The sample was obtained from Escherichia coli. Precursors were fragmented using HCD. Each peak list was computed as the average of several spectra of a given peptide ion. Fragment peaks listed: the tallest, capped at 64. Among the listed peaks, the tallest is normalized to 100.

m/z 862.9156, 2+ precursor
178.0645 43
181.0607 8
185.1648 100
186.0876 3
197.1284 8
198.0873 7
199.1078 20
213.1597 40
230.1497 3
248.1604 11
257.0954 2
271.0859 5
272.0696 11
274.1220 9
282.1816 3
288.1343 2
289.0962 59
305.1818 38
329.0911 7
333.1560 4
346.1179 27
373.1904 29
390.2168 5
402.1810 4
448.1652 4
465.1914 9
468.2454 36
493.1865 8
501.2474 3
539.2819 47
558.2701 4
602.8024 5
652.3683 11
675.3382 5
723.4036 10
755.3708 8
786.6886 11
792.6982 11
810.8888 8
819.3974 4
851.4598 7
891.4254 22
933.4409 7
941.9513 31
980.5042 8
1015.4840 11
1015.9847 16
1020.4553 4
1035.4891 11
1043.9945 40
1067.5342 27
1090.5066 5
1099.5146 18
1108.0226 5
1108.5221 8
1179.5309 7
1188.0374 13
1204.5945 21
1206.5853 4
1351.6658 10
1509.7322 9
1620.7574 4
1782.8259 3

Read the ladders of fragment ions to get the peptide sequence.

The neutral mass calculated from the precursor m/z 862.9156 and charge 2+ is 1723.817 Da.

y series | from C-terminus | start H2O + H+ (19.018):
y2 248.1604: +229.1426 = possibly K + T
y3 305.1818: +57.0214 = G
y4 468.2454: +163.0636 = Y
y5 539.2819: +71.0365 = A
y6 652.3683: +113.0864 = L/I
y7 723.4036: +71.0353 = A
y8 851.4598: +128.0562 = Q
y9 980.5042: +129.0444 = E
y10 1067.5342: +87.0300 = S
y11 1204.5945: +137.0603 = H
y12 1351.6658: +147.0713 = F
y14 1509.7322: +158.0664 = possibly A + S, or G + T
What is left from the last y ion to MH+: 215.09 = possibly N + T, or Q + S

So far the sequence reads <gap 215.09><gap 158.0664>FHSEQALAYG<gap 229.1426>, with masses in place of the unread parts. Each L may be isoleucine.

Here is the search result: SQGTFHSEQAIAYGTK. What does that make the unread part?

Gap 215.09 -> SQ (215.091)
Gap 158.0664 -> GT (158.069)
Gap 229.1426 -> TK (229.143)
The whole peptide comes to 1723.817 Da, against 1723.817 measured.

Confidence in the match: 0.99
Fragment ions:
b2-H2O: 198.0873
y2-H2O: 230.1497
y2: 248.1604
y3: 305.1818
y4: 468.2454
y5: 539.2819
y11 2+: 602.8024
y6: 652.3683
y7: 723.4036
y14 2+: 755.3708
y15-NH3 2+: 810.8888
y15 2+: 819.3974
y8: 851.4598
y9: 980.5042
y10: 1067.5342
y11: 1204.5945
y12: 1351.6658
y14: 1509.7322
y15-NH3: 1620.7574